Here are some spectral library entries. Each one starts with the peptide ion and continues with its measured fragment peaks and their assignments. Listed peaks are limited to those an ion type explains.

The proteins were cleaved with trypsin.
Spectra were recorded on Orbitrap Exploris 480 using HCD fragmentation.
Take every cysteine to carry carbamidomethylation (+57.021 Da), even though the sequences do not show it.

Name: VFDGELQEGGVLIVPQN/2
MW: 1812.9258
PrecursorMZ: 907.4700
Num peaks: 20
101.071 36 Imm-Q
102.054 23 Imm-E
120.080 121 Imm-F
198.123 45 int. PQ-28
226.118 402 int. PQ
243.107 37 y(2)-18
244.092 41 y(2)-17
261.119 75 y(2)
341.145 130 y(3)-17
358.171 999 y(3)
415.183 25 int. DGEL
457.240 132 y(4)
661.318 24 b(6)
789.375 29 b(7)
918.418 38 b(8)
1032.462 65 b(10)
1113.528 44 b(11)-18
1244.611 99 b(12)
1357.696 45 b(13)
1456.777 23 b(14)
Conf.: very high